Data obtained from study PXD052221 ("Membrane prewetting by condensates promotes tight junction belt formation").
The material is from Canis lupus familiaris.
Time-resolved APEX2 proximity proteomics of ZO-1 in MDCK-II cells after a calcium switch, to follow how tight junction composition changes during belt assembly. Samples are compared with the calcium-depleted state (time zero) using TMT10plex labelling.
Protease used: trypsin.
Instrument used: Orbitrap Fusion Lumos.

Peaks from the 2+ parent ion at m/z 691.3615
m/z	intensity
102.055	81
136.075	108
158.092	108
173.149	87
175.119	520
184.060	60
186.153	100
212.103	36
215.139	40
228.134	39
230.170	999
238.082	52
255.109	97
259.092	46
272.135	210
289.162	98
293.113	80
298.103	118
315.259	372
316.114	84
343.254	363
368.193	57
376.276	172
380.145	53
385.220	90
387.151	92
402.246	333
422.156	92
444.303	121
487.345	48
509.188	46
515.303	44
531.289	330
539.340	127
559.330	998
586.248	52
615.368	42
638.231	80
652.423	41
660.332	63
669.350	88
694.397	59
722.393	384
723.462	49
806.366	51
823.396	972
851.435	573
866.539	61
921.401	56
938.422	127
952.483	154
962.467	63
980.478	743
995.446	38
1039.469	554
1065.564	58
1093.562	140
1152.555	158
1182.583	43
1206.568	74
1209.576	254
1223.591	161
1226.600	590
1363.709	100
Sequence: [TMT6plex]-ITDYEELNR - 0.99
PTMs: a TMT 6/10/11-plex tag on the N-terminus | Monoisotopic mass: 1380.7088 Da | Precursor error: -0.3 ppm | Bond coverage: 8 of 8 | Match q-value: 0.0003
Assigned peaks:
102.055	81	E immonium
136.075	108	Y immonium
158.092	108	y1-NH3
173.149	87	?
175.119	520	y1
184.060	60	?
186.153	100	?
212.103	36	?
215.139	40	?
228.134	39	int(LN)
230.170	999	tag ion
238.082	52	?
255.109	97	?
259.092	46	int(EE)
272.135	210	y2-NH3
289.162	98	y2
293.113	80	int(YE)
298.103	118	?
315.259	372	a1
316.114	84	?
343.254	363	b1
368.193	57	?
376.276	172	?
380.145	53	int(TDY)
385.220	90	y3-NH3
387.151	92	?
402.246	333	y3
422.156	92	int(YEE)
444.303	121	b2
487.345	48	?
509.188	46	int(TDYE)
515.303	44	?
531.289	330	y4
539.340	127	?
559.330	998	b3
586.248	52	?
615.368	42	?
638.231	80	?
652.423	41	?
660.332	63	y5
669.350	88	?
694.397	59	a4
722.393	384	b4
723.462	49	?
806.366	51	y6-NH3
823.396	972	y6
851.435	573	b5
866.539	61	?
921.401	56	y7-NH3
938.422	127	y7
952.483	154	a6
962.467	63	b6-H2O
980.478	743	b6
995.446	38	?
1039.469	554	y8
1065.564	58	a7
1093.562	140	b7
1152.555	158	?
1182.583	43	?
1206.568	74	?
1209.576	254	?
1223.591	161	?
1226.600	590	?
1363.709	100	?